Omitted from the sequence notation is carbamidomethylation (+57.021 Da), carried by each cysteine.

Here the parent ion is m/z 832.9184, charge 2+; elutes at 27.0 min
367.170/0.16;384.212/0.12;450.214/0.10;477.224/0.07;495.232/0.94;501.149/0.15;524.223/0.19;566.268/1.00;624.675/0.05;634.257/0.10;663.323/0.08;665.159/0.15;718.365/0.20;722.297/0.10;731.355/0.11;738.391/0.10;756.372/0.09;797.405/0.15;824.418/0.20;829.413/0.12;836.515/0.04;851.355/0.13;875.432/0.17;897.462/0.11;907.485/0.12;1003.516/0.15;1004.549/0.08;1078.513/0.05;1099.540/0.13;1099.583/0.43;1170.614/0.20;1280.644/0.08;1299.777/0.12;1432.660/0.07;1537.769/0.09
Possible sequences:
- AASHQAPPPAGFDLTGK, probability 0.90
Monoisotopic mass: 1663.8318 Da
Error: -5.7 ppm
Share of listed intensity explained: 59%
Protein match: Uncharacterized protein (CCNA_03673, A0A0H3CFL5)
Species: Caulobacter vibrioides
Peak annotations: b4 367.17; b5-H2O 477.22; b5 495.23; b6 566.27; b7 663.32; y14++ 718.37; b15++ 731.36; y16++ 797.41; precursor-NH3++ 824.42; y11 1099.58; y12 1170.61; y13-H2O 1280.64

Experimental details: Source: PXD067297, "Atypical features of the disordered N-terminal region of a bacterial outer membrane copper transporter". This one is from Caulobacter vibrioides NA1000. Cleaved with trypsin. Instrument of acquisition: timsTOF Pro.